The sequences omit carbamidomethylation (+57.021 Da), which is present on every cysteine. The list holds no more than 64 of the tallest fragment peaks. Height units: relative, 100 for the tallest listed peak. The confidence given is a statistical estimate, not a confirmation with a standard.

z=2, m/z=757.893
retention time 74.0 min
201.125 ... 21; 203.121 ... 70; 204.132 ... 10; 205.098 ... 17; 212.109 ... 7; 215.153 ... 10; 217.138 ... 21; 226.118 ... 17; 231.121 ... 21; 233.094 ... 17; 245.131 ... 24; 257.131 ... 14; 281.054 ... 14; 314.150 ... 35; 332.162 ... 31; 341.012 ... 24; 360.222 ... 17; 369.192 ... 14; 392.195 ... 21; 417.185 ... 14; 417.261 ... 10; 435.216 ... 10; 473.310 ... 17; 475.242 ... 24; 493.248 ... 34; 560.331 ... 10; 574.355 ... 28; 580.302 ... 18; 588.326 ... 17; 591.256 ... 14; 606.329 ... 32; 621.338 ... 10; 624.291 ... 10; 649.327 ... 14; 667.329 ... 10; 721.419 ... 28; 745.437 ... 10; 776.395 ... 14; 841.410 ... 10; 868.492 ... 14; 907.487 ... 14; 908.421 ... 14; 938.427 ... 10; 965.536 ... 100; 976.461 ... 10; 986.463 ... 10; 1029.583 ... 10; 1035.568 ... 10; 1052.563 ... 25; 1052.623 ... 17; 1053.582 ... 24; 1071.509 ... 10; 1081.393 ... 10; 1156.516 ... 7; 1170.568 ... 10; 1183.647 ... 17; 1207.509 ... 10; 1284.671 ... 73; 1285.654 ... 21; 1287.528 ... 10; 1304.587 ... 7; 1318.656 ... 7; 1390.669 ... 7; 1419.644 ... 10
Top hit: MVTMSPFFTLVNK
Conf.: confident
Mods: none | Molecular formula: C70H111N15O18S2 | Theoretical neutral mass: 1513.7673 Da | Share of listed intensity explained: 42% | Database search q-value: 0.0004 | Order not shown by the fragments: M1-V2, V11-K13
Explained peaks:
201.125 ... 21 unassigned; 203.121 ... 70 a(2); 204.132 ... 10 unassigned; 205.098 ... 17 unassigned; 212.109 ... 7 unassigned; 215.153 ... 10 unassigned; 217.138 ... 21 unassigned; 226.118 ... 17 unassigned; 231.121 ... 21 unassigned; 233.094 ... 17 unassigned; 245.131 ... 24 unassigned; 257.131 ... 14 unassigned; 281.054 ... 14 unassigned; 314.150 ... 35 b(3)-H2O; 332.162 ... 31 b(3); 341.012 ... 24 unassigned; 360.222 ... 17 y(3); 369.192 ... 14 unassigned; 392.195 ... 21 PFF internal; 417.185 ... 14 unassigned; 417.261 ... 10 unassigned; 435.216 ... 10 unassigned; 473.310 ... 17 y(4); 475.242 ... 24 unassigned; 493.248 ... 34 unassigned; 560.331 ... 10 unassigned; 574.355 ... 28 y(5); 580.302 ... 18 unassigned; 588.326 ... 17 unassigned; 591.256 ... 14 unassigned; 606.329 ... 32 PFFTL internal; 621.338 ... 10 unassigned; 624.291 ... 10 unassigned; 649.327 ... 14 unassigned; 667.329 ... 10 unassigned; 721.419 ... 28 y(6); 745.437 ... 10 unassigned; 776.395 ... 14 unassigned; 841.410 ... 10 unassigned; 868.492 ... 14 y(7); 907.487 ... 14 unassigned; 908.421 ... 14 unassigned; 938.427 ... 10 unassigned; 965.536 ... 100 y(8); 976.461 ... 10 unassigned; 986.463 ... 10 unassigned; 1029.583 ... 10 unassigned; 1035.568 ... 10 y(9)-NH3; 1052.563 ... 25 y(9); 1052.623 ... 17 unassigned; 1053.582 ... 24 unassigned; 1071.509 ... 10 unassigned; 1081.393 ... 10 unassigned; 1156.516 ... 7 unassigned; 1170.568 ... 10 unassigned; 1183.647 ... 17 unassigned; 1207.509 ... 10 unassigned; 1284.671 ... 73 y(11); 1285.654 ... 21 unassigned; 1287.528 ... 10 unassigned; 1304.587 ... 7 unassigned; 1318.656 ... 7 unassigned; 1390.669 ... 7 unassigned; 1419.644 ... 10 unassigned

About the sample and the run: The sample derives from Oncorhynchus mykiss. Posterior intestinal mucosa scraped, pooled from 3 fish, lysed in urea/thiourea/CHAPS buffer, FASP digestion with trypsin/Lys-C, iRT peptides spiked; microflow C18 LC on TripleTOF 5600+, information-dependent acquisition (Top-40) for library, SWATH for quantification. Conditions of this sample: material: posterior intestinal mucosa; treatment: Yersinia ruckeri biotype 2 (A7959-11) bath exposure; time: 3 days post exposure; extract: FASP tryptic digest. Protease: trypsin. The instrument in this experiment was TripleTOF 5600.